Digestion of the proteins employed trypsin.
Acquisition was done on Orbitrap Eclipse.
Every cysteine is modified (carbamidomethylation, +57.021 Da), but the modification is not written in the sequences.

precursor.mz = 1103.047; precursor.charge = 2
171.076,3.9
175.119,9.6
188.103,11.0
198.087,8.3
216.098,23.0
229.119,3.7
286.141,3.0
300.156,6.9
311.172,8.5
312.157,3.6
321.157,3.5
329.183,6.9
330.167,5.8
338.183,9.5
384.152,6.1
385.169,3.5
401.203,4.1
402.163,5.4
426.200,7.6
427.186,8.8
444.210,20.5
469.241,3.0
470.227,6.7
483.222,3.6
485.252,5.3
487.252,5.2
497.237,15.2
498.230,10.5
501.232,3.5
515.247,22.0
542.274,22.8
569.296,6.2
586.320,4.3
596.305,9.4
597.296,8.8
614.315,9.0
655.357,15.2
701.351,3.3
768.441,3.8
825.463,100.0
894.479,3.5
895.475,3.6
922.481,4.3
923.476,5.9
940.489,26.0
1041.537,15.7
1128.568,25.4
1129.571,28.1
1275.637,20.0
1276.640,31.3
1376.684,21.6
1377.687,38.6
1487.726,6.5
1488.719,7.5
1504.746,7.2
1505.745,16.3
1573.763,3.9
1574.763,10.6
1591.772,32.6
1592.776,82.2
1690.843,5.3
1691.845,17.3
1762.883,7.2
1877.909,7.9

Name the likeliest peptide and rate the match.
NTLDAVSQTFSTN[+0.9840]GILGFYR (confidence 99%)

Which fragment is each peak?
y1 at 175.119; a2 at 188.103; b2-18 at 198.087; b2 at 216.098; internal LD at 229.119; internal DAV at 286.141; internal LDA at 300.156; b3-18 at 311.172; b3-17 at 312.157; y2-17 at 321.157; b3 at 329.183; internal TLD at 330.167; y2 at 338.183; internal TLDA at 401.203; b4-18 at 426.200; b4-17 at 427.186; b4 at 444.210; y3 at 485.252; a5 at 487.252; b5-18 at 497.237; b5 at 515.247; y4 at 542.274; a6 at 586.320; b6-18 at 596.305; b6 at 614.315; y5 at 655.357; b7 at 701.351; y6 at 768.441; y7 at 825.463; y8 at 940.489; y9 at 1041.537; y10 at 1128.568; y10 isotope at 1129.571; y11 at 1275.637; y11 isotope at 1276.640; y12 at 1376.684; y13-17 at 1487.726; y13-17 isotope at 1488.719; y13 at 1504.746; y14-18 at 1573.763; y14-17 at 1574.763; y14 at 1591.772; y15 at 1690.843